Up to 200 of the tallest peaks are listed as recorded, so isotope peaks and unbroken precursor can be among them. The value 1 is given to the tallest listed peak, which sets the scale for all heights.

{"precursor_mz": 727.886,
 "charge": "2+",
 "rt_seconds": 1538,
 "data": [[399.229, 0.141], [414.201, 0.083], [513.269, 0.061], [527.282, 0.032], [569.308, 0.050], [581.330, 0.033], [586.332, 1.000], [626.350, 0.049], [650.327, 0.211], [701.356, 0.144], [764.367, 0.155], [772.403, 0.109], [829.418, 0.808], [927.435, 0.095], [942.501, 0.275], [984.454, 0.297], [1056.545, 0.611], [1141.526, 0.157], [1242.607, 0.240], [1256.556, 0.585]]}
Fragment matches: b3 at 399.229, internal-LE[Carbamidomethyl]N at 414.201, b4 at 513.269, internal-LE[Carbamidomethyl]NL at 527.282, y5-NH3 at 569.308, y5 at 586.332, b5 at 626.350, y6 at 701.356, y7 at 772.403, y8 at 829.418, y9 at 942.501, y10 at 1056.545, y11 at 1242.607
First choice: VLE[Carbamidomethyl]NLGADPSNIR [moderate, 65%] or [Carbamidomethyl]-VLENLGADPSNIR [very low, 25%]
Positional isomers that this scan does not fully resolve.

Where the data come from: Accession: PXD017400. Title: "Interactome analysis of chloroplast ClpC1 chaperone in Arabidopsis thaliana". Biological source: Arabidopsis thaliana. Protein digestion was performed with trypsin. Measurements were performed with Q Exactive as the instrument.